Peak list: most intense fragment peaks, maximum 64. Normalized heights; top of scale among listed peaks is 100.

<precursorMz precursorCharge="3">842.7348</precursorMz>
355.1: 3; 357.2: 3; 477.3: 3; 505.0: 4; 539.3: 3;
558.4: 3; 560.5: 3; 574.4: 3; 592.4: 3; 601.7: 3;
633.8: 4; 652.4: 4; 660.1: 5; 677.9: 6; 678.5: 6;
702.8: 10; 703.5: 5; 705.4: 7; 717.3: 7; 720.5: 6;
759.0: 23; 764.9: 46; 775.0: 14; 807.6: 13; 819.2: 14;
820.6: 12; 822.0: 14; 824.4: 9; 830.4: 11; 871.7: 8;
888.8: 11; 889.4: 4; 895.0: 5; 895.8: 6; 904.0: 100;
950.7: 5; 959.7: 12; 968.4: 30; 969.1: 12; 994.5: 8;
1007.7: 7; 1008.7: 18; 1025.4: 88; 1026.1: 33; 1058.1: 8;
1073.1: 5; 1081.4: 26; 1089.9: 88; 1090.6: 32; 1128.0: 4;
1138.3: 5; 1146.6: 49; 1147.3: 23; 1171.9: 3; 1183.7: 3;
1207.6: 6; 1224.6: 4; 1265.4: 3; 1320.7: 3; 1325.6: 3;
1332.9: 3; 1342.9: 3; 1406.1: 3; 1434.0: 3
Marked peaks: y9 (1008.7), y13^2 (717.3), y14^2 (775.0), y16^2 (904.0), y17^2 (968.4), y18^2 (1025.4), y19^2 (1089.9), y20^2 (1146.6), y20^3 (764.9), y21^3 (819.2), b4 (477.3), b6 (720.5), b10 (1207.6), y5-H2O (558.4), y15-H2O^2 (830.4), y17-H2O^2 (959.7), y20-H2O^3 or y20-NH3^3 (759.0), y19-H2O^2 or y19-NH3^2 (1081.4)
Interpretation: AYLENEEEDNPTIGDM[+15.9949]IGDK[+8.0142]LK[+8.0142]
How sure: fairly high, 90%
Could also be: n/a
Modifications: oxidation on M16, a heavy SILAC label on K20 and a heavy SILAC label on K22
Molecular formula: C94[13C]12H168N22[15N]4O42S
Error: +0.5 ppm
Intensity explained: 63%
Bonds covered: 10 of 21
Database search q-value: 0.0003
Protein: Small ribosomal subunit protein bS1 (rpsA, Q99U14)
Protein positions: 366-387
Organism: Staphylococcus aureus
Residues whose order the peaks leave open: P11-I13, G14-K22

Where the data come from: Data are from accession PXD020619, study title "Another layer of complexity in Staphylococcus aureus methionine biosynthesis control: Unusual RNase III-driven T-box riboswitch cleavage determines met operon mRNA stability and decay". Source species: Staphylococcus aureus subsp. aureus str. Newman. Conditions of this sample: strain: Newman; material: cells; medium: chemically defined medium without methionine; treatment: methionine addition after methionine deprivation; dose: 10 mM methionine. Proteins were subjected to digestion with trypsin. Low-resolution MS/MS; allow 0.5 m/z on fragment masses.